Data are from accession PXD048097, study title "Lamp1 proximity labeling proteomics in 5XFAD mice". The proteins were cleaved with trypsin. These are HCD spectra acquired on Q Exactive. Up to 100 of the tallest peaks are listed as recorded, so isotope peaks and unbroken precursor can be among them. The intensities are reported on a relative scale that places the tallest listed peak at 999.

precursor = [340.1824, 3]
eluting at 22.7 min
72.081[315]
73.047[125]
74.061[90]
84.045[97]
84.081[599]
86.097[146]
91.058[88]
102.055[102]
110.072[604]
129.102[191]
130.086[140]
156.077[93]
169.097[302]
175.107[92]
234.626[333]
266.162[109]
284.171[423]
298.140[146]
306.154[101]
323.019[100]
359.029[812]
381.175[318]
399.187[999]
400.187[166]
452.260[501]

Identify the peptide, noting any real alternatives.
PAETPAPAHK
Assignment confidence: 99%
Not ruled out: none in contention

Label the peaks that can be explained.
b4: 399.19
imm H: 110.07
imm K-NH3: 84.08
y4: 452.26
y2: 284.17
b4-H2O: 381.18
b2: 169.10
y1-H2O: 129.10
b4 M+1: 400.19
b3: 298.14
y1-NH3: 130.09
y2-H2O: 266.16
imm E: 102.06
PAH internal: 306.15
imm E-H2O: 84.05
y1^2: 74.06

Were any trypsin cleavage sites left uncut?
There are none.

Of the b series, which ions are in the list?
b2, b3 and b4.

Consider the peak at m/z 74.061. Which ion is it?
The peak at m/z 74.061 is assigned to y1^2, which represents the last residue (K), charge 2+.